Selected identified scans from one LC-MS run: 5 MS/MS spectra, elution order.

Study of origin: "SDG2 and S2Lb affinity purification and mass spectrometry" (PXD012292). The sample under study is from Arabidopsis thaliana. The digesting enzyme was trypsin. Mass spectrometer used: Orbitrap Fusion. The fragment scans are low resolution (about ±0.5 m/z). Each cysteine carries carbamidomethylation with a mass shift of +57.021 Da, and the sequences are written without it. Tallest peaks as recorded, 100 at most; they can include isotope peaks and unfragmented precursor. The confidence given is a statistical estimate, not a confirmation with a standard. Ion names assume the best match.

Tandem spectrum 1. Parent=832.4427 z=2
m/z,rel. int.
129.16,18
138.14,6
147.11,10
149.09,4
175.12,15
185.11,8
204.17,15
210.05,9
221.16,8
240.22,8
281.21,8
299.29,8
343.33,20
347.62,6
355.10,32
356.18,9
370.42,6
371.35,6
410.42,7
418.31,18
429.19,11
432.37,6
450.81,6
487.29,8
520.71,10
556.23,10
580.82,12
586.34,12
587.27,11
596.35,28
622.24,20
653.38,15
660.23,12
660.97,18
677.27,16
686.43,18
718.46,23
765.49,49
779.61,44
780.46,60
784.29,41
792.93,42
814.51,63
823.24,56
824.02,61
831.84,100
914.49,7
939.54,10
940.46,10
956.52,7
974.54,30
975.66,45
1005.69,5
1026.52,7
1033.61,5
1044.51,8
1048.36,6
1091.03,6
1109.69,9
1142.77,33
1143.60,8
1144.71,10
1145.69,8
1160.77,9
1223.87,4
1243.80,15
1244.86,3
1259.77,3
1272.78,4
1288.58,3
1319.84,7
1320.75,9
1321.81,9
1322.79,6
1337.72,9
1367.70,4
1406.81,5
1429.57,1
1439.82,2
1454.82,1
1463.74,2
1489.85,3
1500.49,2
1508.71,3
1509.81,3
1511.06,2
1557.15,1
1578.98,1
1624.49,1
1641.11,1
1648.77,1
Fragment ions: y1 +R = 175.12, y3 +PA = 343.33, y9 = 939.54, y11 +GL = 1109.69, y13 +PL = 1319.84, y14 +S = 1406.81, b10 = 1026.52, b15 = 1489.85, b2-H2O = 240.22, precursor-H2O++ = 823.24
Best candidate: KESPLGLATESAHPAR 90%
Error: +1.1 ppm
Neutral mass: 1662.871 Da

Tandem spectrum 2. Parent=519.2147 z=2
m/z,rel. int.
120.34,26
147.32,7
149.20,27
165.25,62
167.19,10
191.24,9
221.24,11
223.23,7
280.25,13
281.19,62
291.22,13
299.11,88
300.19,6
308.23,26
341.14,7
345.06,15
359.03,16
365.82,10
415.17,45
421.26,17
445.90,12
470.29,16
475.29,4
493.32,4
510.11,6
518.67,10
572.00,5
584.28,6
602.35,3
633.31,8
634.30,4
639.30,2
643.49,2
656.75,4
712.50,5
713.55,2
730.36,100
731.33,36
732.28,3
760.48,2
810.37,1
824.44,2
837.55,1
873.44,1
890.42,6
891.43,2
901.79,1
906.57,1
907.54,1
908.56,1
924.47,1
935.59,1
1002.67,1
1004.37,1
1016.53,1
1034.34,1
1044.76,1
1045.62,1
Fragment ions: y1 +K = 147.32, y3 +CY = 470.29, y4 +Y = 633.31, y5 +P = 730.36, y5++ = 365.82, y6 +C = 890.42, y6++ = 445.90, b2 +FC = 308.23, a2 = 280.25, y4 isotope = 634.30, y5 isotope = 731.33
Best candidate: FCPYCYK 99%
Error: +0.2 ppm
Source protein: Large ribosomal subunit protein bL33c (rpl33, P56796)
Neutral mass: 1036.415 Da

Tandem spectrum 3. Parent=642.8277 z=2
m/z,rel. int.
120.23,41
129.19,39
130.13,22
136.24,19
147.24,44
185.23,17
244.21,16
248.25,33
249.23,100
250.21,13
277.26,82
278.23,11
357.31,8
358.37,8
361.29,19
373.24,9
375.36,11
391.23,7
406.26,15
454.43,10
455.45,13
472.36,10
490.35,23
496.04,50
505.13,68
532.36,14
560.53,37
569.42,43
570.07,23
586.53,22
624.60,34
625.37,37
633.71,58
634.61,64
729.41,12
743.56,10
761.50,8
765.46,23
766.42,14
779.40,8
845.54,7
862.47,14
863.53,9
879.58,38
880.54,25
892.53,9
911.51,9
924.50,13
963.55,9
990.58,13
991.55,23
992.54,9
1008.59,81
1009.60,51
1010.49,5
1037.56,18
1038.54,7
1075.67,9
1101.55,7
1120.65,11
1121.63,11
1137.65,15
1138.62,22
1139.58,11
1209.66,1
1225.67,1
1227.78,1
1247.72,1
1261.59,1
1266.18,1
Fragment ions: y1 +K = 147.24, y2 +T = 248.25, y3 +L = 361.29, y4 +E = 490.35, y6 +FK = 765.46, y7 +N = 879.58, y8 +E = 1008.59, y8++ = 505.13, y9 +E = 1137.65, y9++ = 569.42, b2 +FE = 277.26, b3 +E = 406.26, b7 = 924.50, b8 +L = 1037.56, b9 +T = 1138.62, y1-H2O = 129.19, y4-H2O = 472.36, y8-H2O = 990.58, y8-NH3 = 991.55, a2 = 249.23, y9-NH3 or b9-H2O = 1120.65, precursor-H2O++ = 633.71, y6 isotope = 766.42, y7 isotope = 880.54, y8-NH3 isotope = 992.54, y8 isotope = 1009.60, b8 isotope = 1038.54, b9 isotope = 1139.58
Best candidate: FEENFKELTK 99%
Error: +0.8 ppm
Neutral mass: 1283.641 Da

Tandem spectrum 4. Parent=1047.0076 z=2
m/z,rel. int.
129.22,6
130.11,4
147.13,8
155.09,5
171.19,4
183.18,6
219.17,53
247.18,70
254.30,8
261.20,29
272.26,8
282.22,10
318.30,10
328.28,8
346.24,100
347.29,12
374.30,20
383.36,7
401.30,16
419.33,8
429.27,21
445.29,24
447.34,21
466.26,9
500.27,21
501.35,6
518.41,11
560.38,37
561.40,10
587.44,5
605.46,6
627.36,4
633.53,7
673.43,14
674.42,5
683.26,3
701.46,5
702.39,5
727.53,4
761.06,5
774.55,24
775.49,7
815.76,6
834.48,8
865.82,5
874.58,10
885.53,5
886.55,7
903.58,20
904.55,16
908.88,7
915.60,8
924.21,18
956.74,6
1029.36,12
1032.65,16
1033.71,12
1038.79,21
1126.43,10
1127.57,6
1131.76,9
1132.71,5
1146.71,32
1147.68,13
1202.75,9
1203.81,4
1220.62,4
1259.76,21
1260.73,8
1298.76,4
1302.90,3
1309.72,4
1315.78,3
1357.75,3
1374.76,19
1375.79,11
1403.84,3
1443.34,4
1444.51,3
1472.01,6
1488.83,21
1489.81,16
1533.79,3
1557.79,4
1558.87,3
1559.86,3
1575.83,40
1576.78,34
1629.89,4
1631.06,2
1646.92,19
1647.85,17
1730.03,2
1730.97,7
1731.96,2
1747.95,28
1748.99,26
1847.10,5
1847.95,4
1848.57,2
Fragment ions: y1 +K = 147.13, y2 +N = 261.20, y3 +L = 374.30, y4 +A = 445.29, y5 +D = 560.38, y6 +I = 673.43, y7 +T = 774.55, y8 +E = 903.58, y9 +E = 1032.65, y10 +N = 1146.71, y11 +L = 1259.76, y12 +D = 1374.76, y13 +N = 1488.83, y14 +S = 1575.83, y15 +A = 1646.92, y16 +T = 1747.95, y16++ = 874.58, y17 +V = 1847.10, y17++ = 924.21, b2 +M[+15.9949]V = 247.18, b3 +V = 346.24, b4 +T = 447.34, b5 +A = 518.41, b6 +S = 605.46, b8 +ND = 834.48, b14 = 1533.79, y1-H2O = 129.22, y8-H2O = 885.53, y8-NH3 = 886.55, y12-NH3 = 1357.75, y14-H2O = 1557.79, y15-NH3 = 1629.89, y16-H2O = 1730.03, y16-NH3 = 1730.97, b3-H2O = 328.28, b4-H2O = 429.27, b5-H2O = 500.27, b6-H2O = 587.44, b7-H2O = 701.46, b7-NH3 = 702.39, b13-NH3 = 1403.84, a2 = 219.17, a3 = 318.30, a4 = 419.33, y5 isotope = 561.40, y6 isotope = 674.42, y7 isotope = 775.49, y9 isotope = 1033.71, y10 isotope = 1147.68, y11 isotope = 1260.73, y12 isotope = 1375.79, y13 isotope = 1489.81, y14 isotope = 1576.78, y15-NH3 isotope = 1631.06, y15 isotope = 1647.85, y16-NH3 isotope = 1731.96, y16 isotope = 1748.99, y17 isotope = 1847.95
Best candidate: M[+15.9949]VVTASNDLNEETIDALNK 99%
Error: +0.6 ppm
Neutral mass: 2092.001 Da

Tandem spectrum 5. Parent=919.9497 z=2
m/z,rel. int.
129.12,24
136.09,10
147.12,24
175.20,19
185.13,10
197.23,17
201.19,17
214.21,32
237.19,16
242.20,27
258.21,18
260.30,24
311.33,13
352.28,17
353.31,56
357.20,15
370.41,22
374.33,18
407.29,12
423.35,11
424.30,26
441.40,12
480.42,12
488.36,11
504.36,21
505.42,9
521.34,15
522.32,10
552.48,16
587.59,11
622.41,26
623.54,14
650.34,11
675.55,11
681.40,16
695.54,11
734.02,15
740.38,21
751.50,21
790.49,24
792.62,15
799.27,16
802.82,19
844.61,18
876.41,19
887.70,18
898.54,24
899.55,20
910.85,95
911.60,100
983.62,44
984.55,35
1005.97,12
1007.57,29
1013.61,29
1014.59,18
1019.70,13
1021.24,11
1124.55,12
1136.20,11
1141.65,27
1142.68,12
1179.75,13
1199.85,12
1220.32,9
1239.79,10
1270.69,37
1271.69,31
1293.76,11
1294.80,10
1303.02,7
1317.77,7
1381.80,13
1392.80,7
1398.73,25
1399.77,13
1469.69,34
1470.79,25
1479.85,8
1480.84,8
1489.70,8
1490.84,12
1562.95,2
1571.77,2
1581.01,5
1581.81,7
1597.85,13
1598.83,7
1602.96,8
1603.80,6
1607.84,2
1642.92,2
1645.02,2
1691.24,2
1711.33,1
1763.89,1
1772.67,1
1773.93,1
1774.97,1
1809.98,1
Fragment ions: y1 +K = 147.12, y2 +L = 260.30, y3 +N = 374.33, y4 +F = 521.34, y5 +T = 622.41, y6 +E = 751.50, y7 +F = 898.54, y8 +D = 1013.61, y9 +Q = 1141.65, y10 +E = 1270.69, y11 +Q = 1398.73, y12 +A = 1469.69, y13 +Q = 1597.85, b2 +QI = 242.20, b3 +Q = 370.41, b4 +A = 441.40, y1-H2O = 129.12, y4-NH3 = 504.36, b3-H2O = 352.28, b3-NH3 = 353.31, b4-H2O = 423.35, b4-NH3 = 424.30, b6-NH3 = 681.40, b13-NH3 = 1562.95, a2 = 214.21, precursor-H2O++ = 910.85, y4-NH3 isotope = 505.42, y5 isotope = 623.54, y8 isotope = 1014.59, y9 isotope = 1142.68, y10 isotope = 1271.69, y11 isotope = 1399.77, y12 isotope = 1470.79, y13 isotope = 1598.83
Best candidate: QIQAQEQDFETFNLK 99%
Error: +0.1 ppm
Neutral mass: 1837.885 Da